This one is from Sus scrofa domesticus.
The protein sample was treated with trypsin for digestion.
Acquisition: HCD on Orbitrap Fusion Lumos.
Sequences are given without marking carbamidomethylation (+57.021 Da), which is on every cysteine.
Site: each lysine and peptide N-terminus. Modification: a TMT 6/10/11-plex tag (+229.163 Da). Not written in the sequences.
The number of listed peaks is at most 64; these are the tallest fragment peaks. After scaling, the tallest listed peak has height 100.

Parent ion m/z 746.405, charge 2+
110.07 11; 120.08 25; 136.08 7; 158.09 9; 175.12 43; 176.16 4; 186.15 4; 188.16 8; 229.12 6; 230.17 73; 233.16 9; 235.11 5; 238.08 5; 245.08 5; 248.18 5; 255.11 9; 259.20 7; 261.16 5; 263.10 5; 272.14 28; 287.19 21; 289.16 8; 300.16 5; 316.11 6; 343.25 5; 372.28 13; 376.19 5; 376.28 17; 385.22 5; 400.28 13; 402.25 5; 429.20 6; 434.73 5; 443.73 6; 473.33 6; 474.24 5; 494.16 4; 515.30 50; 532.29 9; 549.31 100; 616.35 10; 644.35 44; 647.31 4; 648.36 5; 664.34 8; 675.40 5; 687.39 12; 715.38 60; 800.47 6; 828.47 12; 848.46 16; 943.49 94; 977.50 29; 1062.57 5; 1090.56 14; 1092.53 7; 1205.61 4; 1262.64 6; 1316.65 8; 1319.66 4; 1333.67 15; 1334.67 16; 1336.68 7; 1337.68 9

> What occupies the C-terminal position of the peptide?
It is arginine (R).

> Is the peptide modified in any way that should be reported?
No reportable modification.

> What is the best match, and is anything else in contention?
GLDEAIDFINR
Probability: 99%

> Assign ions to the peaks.
y4 (549.31) | b7 (943.49) | cleaved tag (230.17) | b5 (715.38) | b3 (515.30) | b4 (644.35) | y1 (175.12) | y8 (977.50) | y2-NH3 (272.14) | immonium F (120.08) | b1 (287.19) | y7 (848.46) | b8 (1090.56) | b2 (400.28) | a2 (372.28) | b6 (828.47) | a5 (687.39) | a4 (616.35) | y1-NH3 (158.09) | y4-NH3 (532.29) | int FI-CO (233.16) | y2 (289.16) | y5 (664.34) | y9 (1092.53) | a1 (259.20) | int LD (229.12) | a6 (800.47) | int DEA (316.11) | int LDEA (429.20) | y3-NH3 (385.22) | int IDF (376.19) | y3 (402.25) | int DF-CO (235.11) | int DF (263.10) | int AID (300.16) | a8 (1062.57) | int FI (261.16) | int DE (245.08) | y10 (1205.61) | y5-NH3 (647.31)

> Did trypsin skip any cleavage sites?
Zero.